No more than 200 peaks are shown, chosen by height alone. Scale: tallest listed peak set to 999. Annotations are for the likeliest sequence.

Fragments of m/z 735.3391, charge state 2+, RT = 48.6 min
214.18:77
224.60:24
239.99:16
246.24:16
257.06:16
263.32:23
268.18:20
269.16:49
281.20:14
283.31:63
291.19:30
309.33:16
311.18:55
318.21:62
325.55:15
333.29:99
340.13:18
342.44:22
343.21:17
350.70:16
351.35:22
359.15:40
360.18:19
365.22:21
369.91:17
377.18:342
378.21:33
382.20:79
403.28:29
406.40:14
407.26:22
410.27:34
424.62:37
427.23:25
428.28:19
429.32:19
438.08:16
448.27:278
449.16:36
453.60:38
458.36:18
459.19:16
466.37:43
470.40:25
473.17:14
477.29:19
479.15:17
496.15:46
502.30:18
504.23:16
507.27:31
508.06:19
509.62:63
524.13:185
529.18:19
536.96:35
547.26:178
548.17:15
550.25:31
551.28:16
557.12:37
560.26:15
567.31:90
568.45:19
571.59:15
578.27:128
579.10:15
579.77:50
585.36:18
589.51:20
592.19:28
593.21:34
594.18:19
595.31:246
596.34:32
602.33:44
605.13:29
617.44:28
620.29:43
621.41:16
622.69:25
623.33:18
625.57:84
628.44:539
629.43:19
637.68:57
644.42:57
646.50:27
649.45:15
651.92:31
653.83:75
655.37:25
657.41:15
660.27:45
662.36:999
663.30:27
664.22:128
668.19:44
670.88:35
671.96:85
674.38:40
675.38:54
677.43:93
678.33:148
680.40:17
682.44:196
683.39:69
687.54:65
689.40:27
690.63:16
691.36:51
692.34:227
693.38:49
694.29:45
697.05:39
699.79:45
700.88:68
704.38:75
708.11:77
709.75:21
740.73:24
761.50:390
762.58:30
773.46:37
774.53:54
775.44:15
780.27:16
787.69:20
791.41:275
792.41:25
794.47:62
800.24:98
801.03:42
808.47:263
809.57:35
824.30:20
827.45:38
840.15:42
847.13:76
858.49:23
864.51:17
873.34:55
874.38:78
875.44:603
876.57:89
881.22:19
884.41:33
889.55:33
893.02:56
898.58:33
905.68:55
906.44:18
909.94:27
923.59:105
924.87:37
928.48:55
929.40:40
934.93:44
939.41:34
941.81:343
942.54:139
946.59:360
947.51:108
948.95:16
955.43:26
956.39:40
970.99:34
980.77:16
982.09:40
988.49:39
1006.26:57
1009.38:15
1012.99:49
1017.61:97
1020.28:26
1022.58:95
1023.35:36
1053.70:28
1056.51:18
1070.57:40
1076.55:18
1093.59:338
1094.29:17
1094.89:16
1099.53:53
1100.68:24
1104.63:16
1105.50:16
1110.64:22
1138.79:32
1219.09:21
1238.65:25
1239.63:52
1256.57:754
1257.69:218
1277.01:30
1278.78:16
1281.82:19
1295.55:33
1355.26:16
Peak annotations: 214.18 = b2 | 333.29 = y3 | 359.15 = b3-H2O | 377.18 = b3 | 378.21 = b3 isotope | 448.27 = y4 | 449.16 = y4 isotope | 507.27 = b4-NH3 | 524.13 = b4 | 547.26 = y5 | 548.17 = y5 isotope | 567.31 = a5 | 578.27 = b5-NH3 | 579.10 = b5-NH3 isotope | 595.31 = b5 | 596.34 = b5 isotope | 662.36 = y6 | 663.30 = y6 isotope | 678.33 = y12^2 | 691.36 = b6-H2O | 692.34 = b6-NH3 | 693.38 = b6-NH3 isotope | 761.50 = y7 | 762.58 = y7 isotope | 791.41 = b7-NH3 | 792.41 = b7-NH3 isotope | 808.47 = b7 | 809.57 = b7 isotope | 858.49 = y8-NH3 | 875.44 = y8 | 876.57 = y8 isotope | 923.59 = b8 | 928.48 = y9-H2O | 946.59 = y9 | 947.51 = y9 isotope | 1022.58 = b9 | 1093.59 = y10 | 1239.63 = y11-NH3 | 1256.57 = y11 | 1257.69 = y11 isotope | 1295.55 = b12
Interpretation: NVM(+31.99)FANVDVDSAR
Confidence in the match: fairly confident, 90%
Not ruled out: -
Elemental formula: C60H96N18O23S | Source protein: Thioredoxin domain-containing protein 8 (TXNDC8, A0A8D0J108) | Location: 51-63 | Measured neutral mass: 1468.664 Da

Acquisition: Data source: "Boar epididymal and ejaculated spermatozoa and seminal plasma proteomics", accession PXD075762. Species of origin: Sus scrofa domesticus. Experimental condition: strain: Pietrain; material: ejaculated spermatozoa; health: mature fertile; fraction: gel band 18; extract: SDS extraction, SDS-PAGE in-gel tryptic digest. Proteins were cut into peptides with trypsin. Acquisition: CID on LTQ Orbitrap Velos. Fragments were measured at unit resolution, so match them within 0.5 m/z.